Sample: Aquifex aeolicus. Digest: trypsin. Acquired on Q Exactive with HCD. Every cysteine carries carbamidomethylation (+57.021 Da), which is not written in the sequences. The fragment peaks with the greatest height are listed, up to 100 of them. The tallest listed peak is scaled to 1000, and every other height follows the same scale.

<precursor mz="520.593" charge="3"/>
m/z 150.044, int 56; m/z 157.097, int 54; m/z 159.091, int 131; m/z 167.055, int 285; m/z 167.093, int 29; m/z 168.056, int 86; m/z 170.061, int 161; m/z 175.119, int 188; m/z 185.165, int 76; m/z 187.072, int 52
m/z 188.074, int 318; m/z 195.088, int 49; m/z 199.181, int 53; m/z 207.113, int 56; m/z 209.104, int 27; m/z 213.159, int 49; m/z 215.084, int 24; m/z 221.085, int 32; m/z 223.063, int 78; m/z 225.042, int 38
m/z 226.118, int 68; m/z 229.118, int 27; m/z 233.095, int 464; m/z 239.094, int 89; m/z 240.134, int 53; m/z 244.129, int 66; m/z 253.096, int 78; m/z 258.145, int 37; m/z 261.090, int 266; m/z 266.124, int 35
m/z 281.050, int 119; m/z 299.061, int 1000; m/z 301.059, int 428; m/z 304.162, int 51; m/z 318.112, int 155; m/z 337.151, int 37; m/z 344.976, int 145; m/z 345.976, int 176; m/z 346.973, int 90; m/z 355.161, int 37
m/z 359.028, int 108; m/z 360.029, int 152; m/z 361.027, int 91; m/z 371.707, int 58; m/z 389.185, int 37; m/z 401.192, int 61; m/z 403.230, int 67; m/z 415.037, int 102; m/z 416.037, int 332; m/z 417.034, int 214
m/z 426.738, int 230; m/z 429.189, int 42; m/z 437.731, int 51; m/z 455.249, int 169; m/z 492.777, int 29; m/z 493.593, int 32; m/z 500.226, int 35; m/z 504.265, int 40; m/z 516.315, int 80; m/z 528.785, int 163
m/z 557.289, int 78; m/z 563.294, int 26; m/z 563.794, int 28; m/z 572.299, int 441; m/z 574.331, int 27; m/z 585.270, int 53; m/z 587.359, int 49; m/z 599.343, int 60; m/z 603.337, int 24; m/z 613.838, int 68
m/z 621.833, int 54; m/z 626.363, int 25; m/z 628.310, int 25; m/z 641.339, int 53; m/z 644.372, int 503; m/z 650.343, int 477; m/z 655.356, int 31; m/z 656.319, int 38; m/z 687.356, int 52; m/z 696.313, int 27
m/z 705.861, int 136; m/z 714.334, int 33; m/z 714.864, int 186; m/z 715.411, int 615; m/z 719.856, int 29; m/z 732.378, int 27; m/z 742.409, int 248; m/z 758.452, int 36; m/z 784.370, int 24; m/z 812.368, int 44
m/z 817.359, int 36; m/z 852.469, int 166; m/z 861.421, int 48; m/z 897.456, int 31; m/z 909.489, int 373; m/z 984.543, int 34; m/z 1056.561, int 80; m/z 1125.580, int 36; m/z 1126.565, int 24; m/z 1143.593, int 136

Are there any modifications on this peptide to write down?
The answer is no.

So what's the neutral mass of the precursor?
1558.757 Da, where the mass equals 3 times (m/z − 1.00728).

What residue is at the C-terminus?
R, that is, arginine.

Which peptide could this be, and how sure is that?
MEGVSFGHAGAIVER, probability 99%

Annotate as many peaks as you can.
175.119: y1+; 304.162: y2+; 403.230: y3+; 516.315: y4+; 644.372: y6+; 715.411: y7+; 852.469: y8+; 426.738: y8++; 909.489: y9+; 455.249: y9++; 1056.561: y10+; 528.785: y10++; 1143.593: y11+; 572.299: y11++; 621.833: y12++; 650.343: y13++; 714.864: y14++; 261.090: b2+; 318.112: b3+; 626.363: y6-H2O+; 1125.580: y11-H2O+; 1126.565: y11-NH3+; 563.294: y11-H2O++; 641.339: y13-H2O++; 705.861: y14-H2O++; 233.095: a2+; 157.097: GV internal; 167.093: GH-CO internal; 185.165: IV-CO internal; 187.072: EG internal; 195.088: GH internal; 209.104: HA internal; 213.159: IV internal; 226.118: GVS-H2O internal; 229.118: VE internal; 244.129: GVS internal; 266.124: GHA internal; 429.189: SFGH internal; 563.794: y11-H2O++ 13C